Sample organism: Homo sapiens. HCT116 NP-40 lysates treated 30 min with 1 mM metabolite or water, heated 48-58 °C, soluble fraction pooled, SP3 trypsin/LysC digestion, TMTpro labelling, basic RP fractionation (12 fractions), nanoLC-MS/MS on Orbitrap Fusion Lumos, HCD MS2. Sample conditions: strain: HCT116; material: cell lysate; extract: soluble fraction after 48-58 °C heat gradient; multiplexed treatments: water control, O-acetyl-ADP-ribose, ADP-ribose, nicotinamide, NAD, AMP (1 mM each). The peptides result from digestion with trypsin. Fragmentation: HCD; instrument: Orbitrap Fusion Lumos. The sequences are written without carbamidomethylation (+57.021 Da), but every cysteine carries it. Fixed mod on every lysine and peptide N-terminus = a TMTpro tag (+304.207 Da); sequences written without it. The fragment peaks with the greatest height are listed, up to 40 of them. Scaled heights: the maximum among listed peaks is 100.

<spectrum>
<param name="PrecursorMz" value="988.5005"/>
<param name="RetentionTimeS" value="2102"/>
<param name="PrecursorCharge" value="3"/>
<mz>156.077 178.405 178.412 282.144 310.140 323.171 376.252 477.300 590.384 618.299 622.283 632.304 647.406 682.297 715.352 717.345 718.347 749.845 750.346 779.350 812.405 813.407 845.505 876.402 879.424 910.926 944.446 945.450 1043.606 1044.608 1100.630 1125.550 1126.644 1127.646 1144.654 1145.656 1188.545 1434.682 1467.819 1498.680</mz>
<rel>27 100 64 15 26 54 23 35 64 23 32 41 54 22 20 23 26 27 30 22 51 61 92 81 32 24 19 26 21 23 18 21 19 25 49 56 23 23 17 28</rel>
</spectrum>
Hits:
  ATLGPTPTTPPQPPDPSQPPPGPM[+15.9949]QH (prob. 0.90)
Chemical formula: C125[13C]7H204N32[15N]2O41S
Mass error: -0.8 ppm
Bond coverage: 12 of 25
From protein: E3 ubiquitin-protein ligase PPP1R11 (PPP1R11, O60927)
Position in protein: 101-126
Protein's organism: Homo sapiens
Peak assignments: y1 at 156.08; internal PPD at 310.14; internal PPQ at 323.17; b1 at 376.25; b2 at 477.30; b3 at 590.38; y6-CH4SO at 618.30; internal PPDPSQ at 622.28; internal PPQPPD at 632.30; b4 at 647.41; y6 at 682.30; y7-CH4SO at 715.35; y7 at 779.35; y8-CH4SO at 812.41; b6 at 845.51; y8 at 876.40; b8 at 1043.61; b8+i at 1044.61; b9-H2O at 1126.64; b9-H2O+i at 1127.65; b9 at 1144.65; b9+i at 1145.66; y11 at 1188.55